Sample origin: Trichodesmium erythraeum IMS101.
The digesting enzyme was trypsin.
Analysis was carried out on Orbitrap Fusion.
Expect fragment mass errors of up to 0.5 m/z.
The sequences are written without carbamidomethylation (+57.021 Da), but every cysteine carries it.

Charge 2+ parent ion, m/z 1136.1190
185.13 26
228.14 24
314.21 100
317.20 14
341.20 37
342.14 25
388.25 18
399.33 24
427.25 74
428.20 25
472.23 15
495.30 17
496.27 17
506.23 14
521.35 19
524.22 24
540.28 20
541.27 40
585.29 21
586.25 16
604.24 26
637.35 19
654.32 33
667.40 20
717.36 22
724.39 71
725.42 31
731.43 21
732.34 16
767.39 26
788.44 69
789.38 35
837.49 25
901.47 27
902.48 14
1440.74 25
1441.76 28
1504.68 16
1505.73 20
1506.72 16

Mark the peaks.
{"185.13": "b2", "314.21": "b3", "317.20": "y3", "388.25": "y4", "399.33": "a4", "427.25": "b4", "428.20": "b4 isotope", "540.28": "b5", "637.35": "b6-17", "654.32": "b6", "731.43": "y7", "767.39": "b7", "788.44": "y8", "789.38": "y8 isotope", "901.47": "y9", "902.48": "y9 isotope", "1504.68": "y14"}

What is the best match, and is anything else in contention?
LAELINLPEDYVIGPM[Oxidation]VAIGK (99%)

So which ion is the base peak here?
m/z 314.21 = b3; the first 3 residues (LAE), charge 1+.

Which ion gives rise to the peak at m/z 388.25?
m/z 388.25 = y4; the last 4 residues (AIGK), charge 1+.